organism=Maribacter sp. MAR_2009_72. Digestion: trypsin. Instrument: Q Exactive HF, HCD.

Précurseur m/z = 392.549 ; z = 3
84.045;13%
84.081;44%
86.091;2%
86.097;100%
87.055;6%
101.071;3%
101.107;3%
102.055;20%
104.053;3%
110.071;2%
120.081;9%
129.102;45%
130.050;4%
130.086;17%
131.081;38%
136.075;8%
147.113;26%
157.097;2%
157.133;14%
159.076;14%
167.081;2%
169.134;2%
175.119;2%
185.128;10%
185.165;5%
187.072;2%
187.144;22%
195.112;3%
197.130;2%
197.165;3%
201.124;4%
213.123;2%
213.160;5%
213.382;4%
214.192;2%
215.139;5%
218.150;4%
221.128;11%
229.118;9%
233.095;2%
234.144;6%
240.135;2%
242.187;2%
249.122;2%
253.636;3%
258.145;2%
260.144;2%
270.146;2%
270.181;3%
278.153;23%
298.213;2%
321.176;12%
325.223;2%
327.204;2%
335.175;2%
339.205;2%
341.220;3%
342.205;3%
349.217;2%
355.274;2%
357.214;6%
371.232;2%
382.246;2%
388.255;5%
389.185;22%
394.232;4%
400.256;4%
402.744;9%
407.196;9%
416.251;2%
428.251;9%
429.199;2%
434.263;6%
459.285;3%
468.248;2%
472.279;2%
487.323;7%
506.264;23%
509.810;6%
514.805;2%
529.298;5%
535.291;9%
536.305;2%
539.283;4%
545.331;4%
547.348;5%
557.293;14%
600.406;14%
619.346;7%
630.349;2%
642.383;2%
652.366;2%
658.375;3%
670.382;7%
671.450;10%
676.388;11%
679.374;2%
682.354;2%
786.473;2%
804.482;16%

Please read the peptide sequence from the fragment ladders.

Converting the precursor at m/z 392.549 (3+) to neutral mass gives 1174.625 Da.

y ladder (C-terminus first), start = water + proton (19.018):
y1 147.113: +128.095 = K
y2 278.153: +131.040 = M
y3 407.196: +129.043 = E
y4 506.264: +99.068 = V
y5 619.346: +113.082 = L/I
Subtract the last y ion from the whole peptide (MH+): 556.29 = a gap of unknown composition

Reading from the N-terminal end, the b series starts at a proton (1.007):
b2 242.187: +241.180 = a gap that fits K + L/I (order open)
b3 357.214: +115.027 = D
b4 428.251: +71.037 = A
b5 557.293: +129.042 = E
b6 670.382: +113.089 = L/I

Sequence with mass gaps: <gap 241.180>DAELVEMK. Read L as L or I.

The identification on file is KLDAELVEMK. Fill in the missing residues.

241.180: KL, 241.179 by calculation
Its calculated mass is 1174.627 Da, and the precursor gives 1174.625.

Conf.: 99%
Peak labels: 84.05 = imm E-H2O; 84.08 = imm K-NH3; 86.10 = imm L/I; 101.11 = a1; 102.06 = imm E; 104.05 = imm M; 129.10 = y1-H2O; 130.09 = y1-NH3; 147.11 = y1; 214.19 = a2; 242.19 = b2; 253.64 = y4(2+); 260.14 = y2-H2O; 270.15 = b5-H2O(2+); 278.15 = y2; 339.21 = b3-H2O; 342.21 = internal ELV; 357.21 = b3; 389.19 = y3-H2O; 400.26 = a4; 407.20 = y3; 428.25 = b4; 429.20 = internal LDAE; 506.26 = y4; 529.30 = a5; 539.28 = b5-H2O; 557.29 = b5; 619.35 = y5; 642.38 = a6; 652.37 = b6-H2O; 670.38 = b6
Another precursor seems to contribute: SATIKELLSSK, charge 3, m/z 392.90; its peaks: 159.08 = b2; 234.14 = y2; 321.18 = y3; 434.26 = y4; 547.35 = y5; 630.35 = b6; 676.39 = y6; 804.48 = y7